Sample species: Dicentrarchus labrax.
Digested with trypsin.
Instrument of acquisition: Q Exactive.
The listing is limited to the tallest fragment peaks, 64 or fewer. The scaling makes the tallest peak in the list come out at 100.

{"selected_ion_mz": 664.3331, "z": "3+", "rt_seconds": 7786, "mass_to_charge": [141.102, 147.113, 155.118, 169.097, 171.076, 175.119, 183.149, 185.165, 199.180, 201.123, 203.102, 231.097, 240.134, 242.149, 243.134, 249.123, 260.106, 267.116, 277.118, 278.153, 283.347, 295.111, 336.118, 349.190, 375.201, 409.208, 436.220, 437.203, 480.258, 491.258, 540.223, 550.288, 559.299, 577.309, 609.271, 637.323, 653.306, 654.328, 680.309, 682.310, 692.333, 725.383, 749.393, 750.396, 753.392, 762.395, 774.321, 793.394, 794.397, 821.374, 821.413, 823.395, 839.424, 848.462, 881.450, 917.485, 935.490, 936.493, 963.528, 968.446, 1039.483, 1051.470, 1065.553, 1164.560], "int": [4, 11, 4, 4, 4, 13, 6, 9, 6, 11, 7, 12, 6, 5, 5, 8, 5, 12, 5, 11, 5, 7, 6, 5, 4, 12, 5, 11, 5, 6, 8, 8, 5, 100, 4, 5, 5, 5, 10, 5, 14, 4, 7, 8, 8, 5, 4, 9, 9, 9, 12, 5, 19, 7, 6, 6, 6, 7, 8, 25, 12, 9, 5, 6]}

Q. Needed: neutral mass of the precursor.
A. (m/z − 1.00728) × 3 = 1989.977 Da.

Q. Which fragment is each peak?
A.
  175.119 y1 +R
  480.258 y4 +SAF
  577.309 y5 +P
  692.333 y6 +D
  821.374 y7 +E
  968.446 y8 +F
  1039.483 y9 +A
  725.383 b7
  839.424 b8 +N
  559.299 y5-H2O
  436.220 b4-H2O
  437.203 b4-NH3
  550.288 b5-NH3
  637.323 b6-NH3
  821.413 b8-H2O
  935.490 b9-NH3
  201.123 int LS
  249.123 int FE-CO
  277.118 int FE
  936.493 b9-NH3 isotope

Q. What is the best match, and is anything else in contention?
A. QPDILSANLAFEDPSAFR
Estimated probability: 99%
Could also be: none found
Looks chimeric with: VIAEHQAVSFLLAEMAMK (3+, m/z 663.35): y1 147.113, y2 278.153, y3 349.190, y5 609.271, y6 680.309, b7 749.393, y7 793.394, b8 848.462